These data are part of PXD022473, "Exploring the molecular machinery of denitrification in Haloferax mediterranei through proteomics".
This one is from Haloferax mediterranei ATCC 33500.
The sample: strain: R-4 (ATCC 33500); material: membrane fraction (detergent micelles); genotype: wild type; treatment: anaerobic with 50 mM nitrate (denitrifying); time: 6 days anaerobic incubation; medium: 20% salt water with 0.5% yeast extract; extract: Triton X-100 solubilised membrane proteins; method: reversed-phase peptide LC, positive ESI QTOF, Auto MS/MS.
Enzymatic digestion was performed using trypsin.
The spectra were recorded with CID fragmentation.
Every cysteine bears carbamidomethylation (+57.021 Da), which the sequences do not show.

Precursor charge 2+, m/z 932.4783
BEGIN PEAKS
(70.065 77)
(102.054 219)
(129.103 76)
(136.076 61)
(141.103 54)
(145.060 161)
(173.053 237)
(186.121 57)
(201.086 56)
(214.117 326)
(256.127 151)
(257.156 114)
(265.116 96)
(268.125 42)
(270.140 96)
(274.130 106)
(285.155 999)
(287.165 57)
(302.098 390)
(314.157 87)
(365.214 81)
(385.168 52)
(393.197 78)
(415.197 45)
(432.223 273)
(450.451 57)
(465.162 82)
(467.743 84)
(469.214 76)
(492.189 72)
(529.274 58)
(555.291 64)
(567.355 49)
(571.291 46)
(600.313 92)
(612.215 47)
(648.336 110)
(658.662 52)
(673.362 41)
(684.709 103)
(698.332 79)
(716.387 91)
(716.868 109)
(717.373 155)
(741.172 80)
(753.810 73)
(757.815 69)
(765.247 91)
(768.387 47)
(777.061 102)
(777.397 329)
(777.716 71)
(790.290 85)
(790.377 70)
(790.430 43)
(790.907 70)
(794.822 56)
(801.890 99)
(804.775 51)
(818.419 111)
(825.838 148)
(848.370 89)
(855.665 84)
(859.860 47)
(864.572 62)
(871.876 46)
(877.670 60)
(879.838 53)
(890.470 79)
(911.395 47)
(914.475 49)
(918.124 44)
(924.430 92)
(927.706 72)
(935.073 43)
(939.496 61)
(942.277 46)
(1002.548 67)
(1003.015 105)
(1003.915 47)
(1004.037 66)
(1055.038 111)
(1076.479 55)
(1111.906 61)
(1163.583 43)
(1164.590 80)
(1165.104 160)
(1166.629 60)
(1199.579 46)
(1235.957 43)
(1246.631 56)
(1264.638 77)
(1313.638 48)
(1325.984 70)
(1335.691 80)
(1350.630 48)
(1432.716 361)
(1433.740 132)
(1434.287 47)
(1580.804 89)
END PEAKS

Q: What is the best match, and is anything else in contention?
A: NVAFPATTTAELPADFAK
Conf.: confident
Competing matches: -

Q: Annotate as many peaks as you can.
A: 365.214 y3; 648.336 y6; 890.470 y8; 1163.583 y11; 1264.638 y12; 1335.691 y13; 1432.716 y14; 716.868 y14 2+; 214.117 b2; 285.155 b3; 432.223 b4; 529.274 b5; 600.313 b6; 129.103 y1-H2O; 1246.631 y12-H2O; 268.125 b3-NH3; 415.197 b4-NH3; 1199.579 b12-NH3; 186.121 a2; 70.065 immonium P; 102.054 immonium E; 717.373 y14 2+ M+1

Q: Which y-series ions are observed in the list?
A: y3, y6, y8, y11, y12, y13 and y14.

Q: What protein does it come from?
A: ABC transporter substrate-binding protein (tppA, I3R0K5), residues 327 to 344.

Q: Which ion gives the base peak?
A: m/z 285.155 is assigned as b3, that is, the first 3 residues (NVA), charge 1+.

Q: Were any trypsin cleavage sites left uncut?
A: No, none.